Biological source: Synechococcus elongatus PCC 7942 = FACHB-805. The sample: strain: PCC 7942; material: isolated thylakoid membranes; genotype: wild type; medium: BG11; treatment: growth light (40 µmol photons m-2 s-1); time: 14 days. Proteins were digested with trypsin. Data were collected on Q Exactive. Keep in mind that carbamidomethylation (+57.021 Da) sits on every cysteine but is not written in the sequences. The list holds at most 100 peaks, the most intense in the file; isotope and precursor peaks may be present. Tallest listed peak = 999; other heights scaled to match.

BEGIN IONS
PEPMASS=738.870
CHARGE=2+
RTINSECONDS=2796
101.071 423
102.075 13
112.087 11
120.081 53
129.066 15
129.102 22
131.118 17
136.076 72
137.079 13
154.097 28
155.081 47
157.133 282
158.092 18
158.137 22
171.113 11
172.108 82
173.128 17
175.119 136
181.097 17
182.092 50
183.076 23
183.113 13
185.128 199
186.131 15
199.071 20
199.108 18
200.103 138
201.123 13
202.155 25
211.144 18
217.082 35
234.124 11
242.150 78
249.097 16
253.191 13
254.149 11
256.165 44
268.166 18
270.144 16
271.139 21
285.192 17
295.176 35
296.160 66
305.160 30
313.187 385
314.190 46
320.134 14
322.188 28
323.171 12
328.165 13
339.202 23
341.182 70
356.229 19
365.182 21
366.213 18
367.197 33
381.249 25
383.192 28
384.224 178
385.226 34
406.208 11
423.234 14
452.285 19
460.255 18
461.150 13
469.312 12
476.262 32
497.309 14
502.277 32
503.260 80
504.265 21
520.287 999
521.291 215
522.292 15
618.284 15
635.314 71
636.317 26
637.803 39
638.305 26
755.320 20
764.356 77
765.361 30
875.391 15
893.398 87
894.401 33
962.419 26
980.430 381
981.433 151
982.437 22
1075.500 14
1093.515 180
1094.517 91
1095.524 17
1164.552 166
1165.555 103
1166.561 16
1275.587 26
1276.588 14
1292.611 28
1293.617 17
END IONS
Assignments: y1 +R = 175.119; y2 +F = 322.188; y3 +T = 423.234; y4 +P = 520.287; y5 +D = 635.314; y6 +E = 764.356; y7 +E = 893.398; y8 +S = 980.430; y9 +L = 1093.515; y10 +A = 1164.552; y11 +Q = 1292.611; b2 +AL = 185.128; b3 +Q = 313.187; b4 +A = 384.224; b5 +L = 497.309; y1-NH3 = 158.092; y2-NH3 = 305.160; y3-NH3 = 406.208; y4-H2O = 502.277; y4-NH3 = 503.260; y5-NH3 = 618.284; y7-H2O = 875.391; y8-H2O = 962.419; y9-H2O = 1075.500; y11-NH3 = 1275.587; y11-H2O(2+) = 637.803; b3-H2O = 295.176; b3-NH3 = 296.160; b4-H2O = 366.213; b4-NH3 = 367.197; a2 = 157.133; a3 = 285.192; a4 = 356.229; a5 = 469.312; internal-PT-CO = 171.113; internal-QA-CO = 172.108; internal-LS-CO = 173.128; internal-PT-H2O = 181.097; internal-LS-H2O = 183.113; internal-SE-H2O = 199.071; internal-PT = 199.108; internal-QA = 200.103; internal-LS = 201.123; internal-SE = 217.082; internal-LQ = 242.150; internal-SEED = 461.150; Imm-Q = 101.071; Imm-R-NH3 = 112.087; Imm-F = 120.081; Imm-Q M+1 = 102.075; a2 M+1 = 158.137; b2 M+1 = 186.131; b3 M+1 = 314.190; b4 M+1 = 385.226; y4-NH3 M+1 = 504.265; y4 M+1 = 521.291; y4 M+2 = 522.292; y5 M+1 = 636.317; y11-H2O(2+) M+1 = 638.305; y6 M+1 = 765.361; y7 M+1 = 894.401; y8 M+1 = 981.433; y8 M+2 = 982.437; y9 M+1 = 1094.517; y9 M+2 = 1095.524; y10 M+1 = 1165.555; y10 M+2 = 1166.561; y11-NH3 M+1 = 1276.588; y11 M+1 = 1293.617
Assignment: ALQALSEEDPTFR
Estimated confidence: 0.99
Theoretical neutral mass: 1475.7256 Da